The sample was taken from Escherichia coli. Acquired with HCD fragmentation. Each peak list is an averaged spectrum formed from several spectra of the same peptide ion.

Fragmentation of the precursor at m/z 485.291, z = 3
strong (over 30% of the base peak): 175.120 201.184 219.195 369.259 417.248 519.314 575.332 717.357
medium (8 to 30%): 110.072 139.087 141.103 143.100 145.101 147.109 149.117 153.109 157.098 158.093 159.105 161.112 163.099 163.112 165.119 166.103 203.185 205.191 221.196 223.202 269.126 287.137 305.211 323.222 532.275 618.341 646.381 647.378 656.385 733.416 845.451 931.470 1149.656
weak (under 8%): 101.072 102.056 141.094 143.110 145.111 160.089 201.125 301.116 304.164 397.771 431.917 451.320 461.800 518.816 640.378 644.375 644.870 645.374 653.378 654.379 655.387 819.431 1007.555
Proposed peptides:
1. [iTRAQ8plex]-K[iTRAQ8plex]GQDIER	high
Mods: an iTRAQ 8-plex tag on the N-terminus and an iTRAQ 8-plex tag on K1; Calculated monoisotopic mass: 1452.8510 Da; Intensity explained: 36%; Backbone bonds with an ion: 6 of 6; Protein match: Right origin-binding protein (rob, P0ACI0); Protein's organism: Escherichia coli; Order not fixed by the main ion series: none
Identified fragments: 101.072: Imm-Q; 102.056: Imm-E; 158.093: y1-NH3; 175.120: y1; 287.137: y2-NH3; 301.116: internal-GQD; 304.164: y2; 305.211: intact tag; 369.259: b1²⁺; 397.771: b2²⁺; 417.248: y3; 461.800: b3²⁺; 519.314: b4²⁺; 532.275: y4; 640.378: b6²⁺; 717.357: y6